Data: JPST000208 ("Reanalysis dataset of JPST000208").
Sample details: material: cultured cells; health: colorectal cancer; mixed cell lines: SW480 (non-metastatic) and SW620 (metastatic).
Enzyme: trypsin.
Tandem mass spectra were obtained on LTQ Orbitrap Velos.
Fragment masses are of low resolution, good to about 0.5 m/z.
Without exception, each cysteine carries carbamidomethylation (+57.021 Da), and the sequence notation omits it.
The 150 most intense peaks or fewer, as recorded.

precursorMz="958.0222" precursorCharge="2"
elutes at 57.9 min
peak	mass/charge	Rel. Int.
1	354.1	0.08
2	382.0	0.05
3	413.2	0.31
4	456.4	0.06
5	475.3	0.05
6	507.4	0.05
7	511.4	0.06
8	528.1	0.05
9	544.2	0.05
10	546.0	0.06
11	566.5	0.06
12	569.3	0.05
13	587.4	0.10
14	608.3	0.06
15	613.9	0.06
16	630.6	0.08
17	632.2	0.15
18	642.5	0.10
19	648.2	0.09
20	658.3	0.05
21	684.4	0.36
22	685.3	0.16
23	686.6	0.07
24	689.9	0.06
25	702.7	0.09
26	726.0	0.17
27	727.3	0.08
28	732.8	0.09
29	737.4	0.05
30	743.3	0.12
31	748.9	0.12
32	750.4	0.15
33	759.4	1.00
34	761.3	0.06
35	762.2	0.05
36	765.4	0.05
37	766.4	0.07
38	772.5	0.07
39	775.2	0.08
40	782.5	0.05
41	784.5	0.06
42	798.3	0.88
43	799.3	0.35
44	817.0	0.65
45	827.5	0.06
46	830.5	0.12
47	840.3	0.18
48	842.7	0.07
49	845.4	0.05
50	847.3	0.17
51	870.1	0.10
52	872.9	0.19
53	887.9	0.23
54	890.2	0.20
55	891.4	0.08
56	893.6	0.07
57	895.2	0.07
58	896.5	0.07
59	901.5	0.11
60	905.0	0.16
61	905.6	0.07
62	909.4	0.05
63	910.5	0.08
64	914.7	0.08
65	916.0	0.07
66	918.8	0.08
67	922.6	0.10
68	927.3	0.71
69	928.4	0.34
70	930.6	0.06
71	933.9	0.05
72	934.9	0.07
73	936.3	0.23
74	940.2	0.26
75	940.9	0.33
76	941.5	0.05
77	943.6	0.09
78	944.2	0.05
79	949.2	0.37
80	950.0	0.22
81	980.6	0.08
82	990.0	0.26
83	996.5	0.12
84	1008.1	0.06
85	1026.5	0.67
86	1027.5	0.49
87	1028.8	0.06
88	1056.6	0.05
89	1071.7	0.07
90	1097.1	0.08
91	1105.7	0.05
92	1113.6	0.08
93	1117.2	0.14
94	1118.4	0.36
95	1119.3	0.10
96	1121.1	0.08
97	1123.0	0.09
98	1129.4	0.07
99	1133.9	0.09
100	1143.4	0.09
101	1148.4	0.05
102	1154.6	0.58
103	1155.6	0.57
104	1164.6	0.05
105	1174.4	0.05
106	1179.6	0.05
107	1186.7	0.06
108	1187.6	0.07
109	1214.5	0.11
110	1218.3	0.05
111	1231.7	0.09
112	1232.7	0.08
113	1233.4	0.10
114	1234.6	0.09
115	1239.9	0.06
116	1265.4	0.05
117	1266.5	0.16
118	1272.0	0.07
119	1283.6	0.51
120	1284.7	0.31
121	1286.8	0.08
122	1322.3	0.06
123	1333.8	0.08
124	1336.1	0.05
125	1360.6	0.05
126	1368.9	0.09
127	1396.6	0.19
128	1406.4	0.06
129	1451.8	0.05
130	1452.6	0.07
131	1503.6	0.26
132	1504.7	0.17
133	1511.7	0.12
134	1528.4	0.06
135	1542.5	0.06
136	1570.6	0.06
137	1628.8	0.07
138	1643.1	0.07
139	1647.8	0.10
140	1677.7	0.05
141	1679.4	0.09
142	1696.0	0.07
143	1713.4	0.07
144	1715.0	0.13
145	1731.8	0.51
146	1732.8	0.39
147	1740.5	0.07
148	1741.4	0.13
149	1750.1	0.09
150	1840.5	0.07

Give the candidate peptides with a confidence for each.
LGSFNLEKVENPAEVIR, almost certain, 98%

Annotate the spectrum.
587.4 y5+
684.4 y6+
798.3 y7+
927.3 y8+
1026.5 y9+
1154.6 y10+
1283.6 y11+
642.5 y11++
1396.6 y12+
872.9 y15++
901.5 y16++
632.2 b6+
761.3 b7+
1231.7 b11+
909.4 y8-H2O+
743.3 b7-H2O+
1214.5 b11-NH3+
1511.7 b14-NH3+
949.2 p-H2O++
685.3 y6+ isotope
799.3 y7+ isotope
928.4 y8+ isotope
1027.5 y9+ isotope
1232.7 b11+ isotope
1284.7 y11+ isotope

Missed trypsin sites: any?
1, after K8.

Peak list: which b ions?
b6, b7 and b11.

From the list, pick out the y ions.
y5, y6, y7, y8, y9, y10, y11, y12, y15 and y16.

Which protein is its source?
DNA repair protein XRCC4 (XRCC4, Q13426), residues 108 to 124.